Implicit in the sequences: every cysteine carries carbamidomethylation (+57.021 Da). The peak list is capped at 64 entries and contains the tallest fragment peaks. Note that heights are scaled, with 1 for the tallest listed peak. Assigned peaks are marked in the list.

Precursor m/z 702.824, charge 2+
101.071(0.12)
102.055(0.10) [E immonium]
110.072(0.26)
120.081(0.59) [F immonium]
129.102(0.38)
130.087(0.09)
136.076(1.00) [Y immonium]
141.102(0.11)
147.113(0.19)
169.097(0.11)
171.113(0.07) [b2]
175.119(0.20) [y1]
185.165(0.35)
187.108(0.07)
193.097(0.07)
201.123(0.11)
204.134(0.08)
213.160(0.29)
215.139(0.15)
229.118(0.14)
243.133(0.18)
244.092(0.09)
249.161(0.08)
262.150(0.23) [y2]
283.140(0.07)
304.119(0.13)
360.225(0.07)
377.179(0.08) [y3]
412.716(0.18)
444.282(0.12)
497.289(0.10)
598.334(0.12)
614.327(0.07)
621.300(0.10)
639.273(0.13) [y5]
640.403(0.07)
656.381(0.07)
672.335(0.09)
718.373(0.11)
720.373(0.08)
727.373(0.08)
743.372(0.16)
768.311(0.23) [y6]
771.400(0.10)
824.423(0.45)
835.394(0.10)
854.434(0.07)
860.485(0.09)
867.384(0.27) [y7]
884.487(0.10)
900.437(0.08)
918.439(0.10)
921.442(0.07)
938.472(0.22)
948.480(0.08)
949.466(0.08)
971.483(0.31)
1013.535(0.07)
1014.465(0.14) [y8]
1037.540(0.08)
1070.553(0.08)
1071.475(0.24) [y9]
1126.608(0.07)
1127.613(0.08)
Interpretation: LGYGFVEFDDSR
Assignment confidence: firm
Mods: none
Molecular formula: C64H89N15O21
Calculated monoisotopic mass: 1403.6357 Da
Precursor neutral mass: 1403.633 Da

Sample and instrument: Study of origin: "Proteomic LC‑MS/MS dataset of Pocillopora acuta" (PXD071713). This one is from Pocillopora acuta. Protease for the digest: trypsin. Which instrument and fragmentation? Q Exactive HF and HCD.